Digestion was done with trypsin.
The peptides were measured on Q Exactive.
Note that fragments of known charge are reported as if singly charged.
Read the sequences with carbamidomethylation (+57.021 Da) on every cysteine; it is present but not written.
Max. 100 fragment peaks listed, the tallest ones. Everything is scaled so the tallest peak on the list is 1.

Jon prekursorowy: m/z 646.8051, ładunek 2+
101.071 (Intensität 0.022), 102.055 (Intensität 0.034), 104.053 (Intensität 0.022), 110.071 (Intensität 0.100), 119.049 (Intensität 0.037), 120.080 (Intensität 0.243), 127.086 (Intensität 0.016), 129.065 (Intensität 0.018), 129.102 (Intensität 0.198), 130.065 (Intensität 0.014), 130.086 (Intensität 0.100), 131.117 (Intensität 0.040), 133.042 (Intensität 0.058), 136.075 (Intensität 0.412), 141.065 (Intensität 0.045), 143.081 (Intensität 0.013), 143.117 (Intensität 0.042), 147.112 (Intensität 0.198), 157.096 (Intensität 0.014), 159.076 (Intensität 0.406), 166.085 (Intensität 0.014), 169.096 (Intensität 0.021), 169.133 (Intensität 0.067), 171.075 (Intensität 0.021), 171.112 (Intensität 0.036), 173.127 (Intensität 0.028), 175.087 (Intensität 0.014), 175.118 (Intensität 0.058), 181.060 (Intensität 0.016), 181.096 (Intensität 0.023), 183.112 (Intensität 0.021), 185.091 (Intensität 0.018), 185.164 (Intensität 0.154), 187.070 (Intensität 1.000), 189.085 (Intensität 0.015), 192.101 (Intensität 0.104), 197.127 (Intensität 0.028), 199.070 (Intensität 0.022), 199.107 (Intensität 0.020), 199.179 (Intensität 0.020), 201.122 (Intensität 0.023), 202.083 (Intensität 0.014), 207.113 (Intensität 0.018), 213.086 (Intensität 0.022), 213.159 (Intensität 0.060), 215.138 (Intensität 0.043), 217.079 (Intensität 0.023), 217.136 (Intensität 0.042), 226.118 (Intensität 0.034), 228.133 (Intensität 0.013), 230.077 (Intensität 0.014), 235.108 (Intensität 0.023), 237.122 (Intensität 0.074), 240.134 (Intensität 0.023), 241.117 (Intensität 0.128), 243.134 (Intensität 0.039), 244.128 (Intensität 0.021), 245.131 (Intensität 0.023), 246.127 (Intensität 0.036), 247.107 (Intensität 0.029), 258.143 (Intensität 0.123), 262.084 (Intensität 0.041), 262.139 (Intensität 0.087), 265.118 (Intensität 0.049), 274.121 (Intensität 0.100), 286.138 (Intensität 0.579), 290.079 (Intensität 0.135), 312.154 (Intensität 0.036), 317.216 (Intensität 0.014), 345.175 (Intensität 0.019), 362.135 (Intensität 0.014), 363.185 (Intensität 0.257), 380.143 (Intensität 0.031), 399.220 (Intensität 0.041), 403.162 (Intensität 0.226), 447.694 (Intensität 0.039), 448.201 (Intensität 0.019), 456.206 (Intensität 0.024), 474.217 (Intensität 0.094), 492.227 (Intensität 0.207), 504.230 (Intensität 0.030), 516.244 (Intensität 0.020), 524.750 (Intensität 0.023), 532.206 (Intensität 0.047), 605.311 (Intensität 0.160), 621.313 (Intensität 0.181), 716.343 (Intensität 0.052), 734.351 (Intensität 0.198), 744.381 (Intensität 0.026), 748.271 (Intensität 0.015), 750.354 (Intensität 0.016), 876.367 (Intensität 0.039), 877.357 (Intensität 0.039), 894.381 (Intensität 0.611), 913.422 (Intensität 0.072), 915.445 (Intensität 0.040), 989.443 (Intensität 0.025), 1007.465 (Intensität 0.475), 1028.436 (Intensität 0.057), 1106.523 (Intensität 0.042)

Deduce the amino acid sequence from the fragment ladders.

The 2+ precursor ion, m/z 646.8051, has neutral mass 1291.596 Da.

y-ion ladder, read starting at the C-terminus, from H2O plus a proton (19.018):
y1 147.112: +128.094 = K
y2 262.139: +115.027 = D
y3 363.185: +101.046 = T
y4 492.227: +129.042 = E
y5 605.311: +113.084 = L/I
y6 734.351: +129.040 = E
y7 894.381: +160.030 = C(+57.02)
y8 1007.465: +113.084 = L/I
y9 1106.523: +99.058 = V
Interval from the last y ion to the full peptide (MH+): 186.08 = possibly W, or A + D, or E + G

b ladder, read from the N-terminal end, beginning with a proton (1.007):
b(n) 187.070: +186.063 = possibly W, or A + D, or E + G
b(n) 286.138: +99.068 = V
b(n) 399.220: +113.082 = L/I

That gives <gap 186.063>VLCELETDK; these steps do not settle the rest. L is written for L/I.

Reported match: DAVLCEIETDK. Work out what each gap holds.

186.063: DA, 186.064 by calculation
Whole peptide: calculated 1291.597 Da, measured 1291.596.

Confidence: 0.99
Ion assignments: 147.112 is y1; 262.139 is y2; 363.185 is y3; 492.227 is y4; 605.311 is y5; 734.351 is y6; 894.381 is y7; 447.694 is y7++; 1007.465 is y8; 1106.523 is y9; 187.070 is b2; 286.138 is b3; 399.220 is b4; 129.102 is y1-H2O; 130.086 is y1-NH3; 244.128 is y2-H2O; 345.175 is y3-H2O; 474.217 is y4-H2O; 716.343 is y6-H2O; 876.367 is y7-H2O; 877.357 is y7-NH3; 159.076 is a2; 258.143 is a3; 143.117 is internal-AV-CO; 171.112 is internal-AV; 185.164 is internal-VL-CO; 189.085 is internal-TD-CO; 199.070 is internal-TD-H2O; 213.159 is internal-VL; 215.138 is internal-EI-CO; 217.079 is internal-TD; 243.134 is internal-EI; 246.127 is internal-LC-CO; 262.084 is internal-CE-CO; 274.121 is internal-LC; 290.079 is internal-CE; 403.162 is internal-LCE; 516.244 is internal-LCEI; 532.206 is internal-CEIE; 102.055 is Imm-E; 133.042 is Imm-C(cam)